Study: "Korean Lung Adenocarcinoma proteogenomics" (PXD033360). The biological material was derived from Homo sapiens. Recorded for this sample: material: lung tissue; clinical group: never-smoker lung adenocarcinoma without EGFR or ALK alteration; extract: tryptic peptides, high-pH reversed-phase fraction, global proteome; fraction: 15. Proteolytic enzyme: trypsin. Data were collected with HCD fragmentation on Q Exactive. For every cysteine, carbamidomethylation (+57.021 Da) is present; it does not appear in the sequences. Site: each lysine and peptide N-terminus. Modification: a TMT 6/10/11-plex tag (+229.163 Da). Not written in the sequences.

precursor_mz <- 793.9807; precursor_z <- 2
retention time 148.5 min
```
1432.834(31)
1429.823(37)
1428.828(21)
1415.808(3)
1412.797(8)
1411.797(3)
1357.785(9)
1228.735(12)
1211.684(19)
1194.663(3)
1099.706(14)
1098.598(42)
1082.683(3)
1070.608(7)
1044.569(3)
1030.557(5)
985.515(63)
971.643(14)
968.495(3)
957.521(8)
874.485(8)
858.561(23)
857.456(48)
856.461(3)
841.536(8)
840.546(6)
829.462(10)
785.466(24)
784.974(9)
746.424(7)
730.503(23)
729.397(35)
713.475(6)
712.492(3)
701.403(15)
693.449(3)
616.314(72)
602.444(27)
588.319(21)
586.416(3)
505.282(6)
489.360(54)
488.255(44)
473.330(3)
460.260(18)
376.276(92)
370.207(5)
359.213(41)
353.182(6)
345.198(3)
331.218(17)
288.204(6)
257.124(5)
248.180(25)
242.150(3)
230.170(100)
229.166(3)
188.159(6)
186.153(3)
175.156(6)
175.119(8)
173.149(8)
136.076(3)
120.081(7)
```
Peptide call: EEQLQQILK
P(correct): 99%
PTMs: only the fixed ones
Precursor mass error: +1.5 ppm
Share of listed intensity explained: 79%
Cleavages seen: 8 of 8
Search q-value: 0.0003
Organism: Homo sapiens
Neutral mass: 1585.947 Da
Fragment annotation:
m/z 230.170: tag ion
m/z 242.150: QL internal
m/z 257.124: QQ internal
m/z 331.218: a1
m/z 359.213: b1
m/z 370.207: QLQ internal
m/z 376.276: y1
m/z 460.260: a2
m/z 488.255: b2
m/z 489.360: y2
m/z 588.319: a3
m/z 602.444: y3
m/z 616.314: b3
m/z 701.403: a4
m/z 712.492: y4-H2O
m/z 713.475: y4-NH3
m/z 729.397: b4
m/z 730.503: y4
m/z 784.974: p-H2O++
m/z 785.466: p-NH3++
m/z 829.462: a5
m/z 841.536: y5-NH3
m/z 857.456: b5
m/z 858.561: y5
m/z 957.521: a6
m/z 968.495: b6-NH3
m/z 971.643: y6
m/z 985.515: b6
m/z 1070.608: a7
m/z 1082.683: y7-NH3
m/z 1098.598: b7
m/z 1099.706: y7
m/z 1194.663: b8-NH3
m/z 1211.684: b8
m/z 1228.735: y8